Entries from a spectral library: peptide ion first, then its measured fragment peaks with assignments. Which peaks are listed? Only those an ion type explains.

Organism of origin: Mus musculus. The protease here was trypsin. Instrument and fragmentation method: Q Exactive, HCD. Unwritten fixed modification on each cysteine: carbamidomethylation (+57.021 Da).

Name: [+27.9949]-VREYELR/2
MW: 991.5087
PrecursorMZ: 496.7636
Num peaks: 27
72.082 61 imm V
84.045 20 imm E-H2O
86.097 100 imm L/I
100.076 12 a1
102.055 12 imm E
112.087 21 imm R-NH3
128.071 7 b1
136.076 24 imm Y
158.093 22 y1-NH3
175.119 75 y1
271.176 10 y2-NH3
284.172 14 b2
288.203 87 y2
396.190 8 b3-NH3
409.711 16 b6++
413.216 8 b3
417.247 7 y3
424.719 9 y6-NH3++
487.758 25 p-H2O++
576.278 11 b4
580.309 14 y4
677.325 18 a5
687.314 5 b5-H2O
705.320 61 b5
709.351 17 y5
790.405 7 a6
818.410 10 b6
Confidence: 0.85

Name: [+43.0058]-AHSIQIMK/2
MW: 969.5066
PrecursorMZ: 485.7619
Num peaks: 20
84.045 17 imm Q-NH3
84.081 44 imm K-NH3
86.097 100 imm L/I
101.071 20 imm Q
104.053 31 imm M
110.072 53 imm H
129.102 87 y1-H2O
130.087 24 y1-NH3
147.113 36 y1
252.110 15 b2
278.153 18 y2
329.182 14 internal SIQ
339.140 9 b3
391.241 5 y3
428.739 16 y7++
434.215 8 b4-H2O
452.225 6 b4
580.283 19 b5
693.366 6 b6
719.412 17 y6
Confidence: 0.85

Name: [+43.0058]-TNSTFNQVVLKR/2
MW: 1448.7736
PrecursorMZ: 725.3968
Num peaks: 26
101.071 19 imm Q
120.081 71 imm F
145.061 15 b1
175.119 88 y1
241.093 39 b2-H2O
259.106 21 b2
303.214 30 y2
318.142 11 a3
328.125 36 b3-H2O
346.136 13 b3
416.298 46 y3
429.173 38 b4-H2O
502.307 15 y8++
515.367 46 y4
552.832 15 y9++
596.349 19 y10++
614.435 44 y5
653.367 16 y11++
716.884 17 p-NH3++
742.493 39 y6
839.513 25 y7-NH3
856.537 93 y7
986.587 15 y8-NH3
1003.604 100 y8
1104.654 56 y9
1191.685 39 y10
Confidence: 0.90